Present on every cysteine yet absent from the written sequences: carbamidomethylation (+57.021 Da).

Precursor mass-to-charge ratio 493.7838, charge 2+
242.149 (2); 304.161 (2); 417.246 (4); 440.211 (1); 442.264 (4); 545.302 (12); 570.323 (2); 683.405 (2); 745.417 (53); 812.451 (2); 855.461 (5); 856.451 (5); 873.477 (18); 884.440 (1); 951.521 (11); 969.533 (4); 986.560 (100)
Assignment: LQK(+72.02)QIER, 65%; or something else, 35%
Precursor neutral mass: 985.553 Da
Interpreted peaks:
304.161: y2
417.246: y3
545.302: y4
745.417: y5
873.477: y6
242.149: b2
442.264: b3
570.323: b4
683.405: b5
812.451: b6
855.461: y6-H2O
856.451: y6-NH3
986.560: prec

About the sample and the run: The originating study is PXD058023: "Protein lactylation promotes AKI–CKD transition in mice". Species: Mus musculus. Conditions of this sample: material: kidney. Digest: trypsin. Spectrometer: timsTOF Pro. Note that fragments of known charge are reported as if singly charged.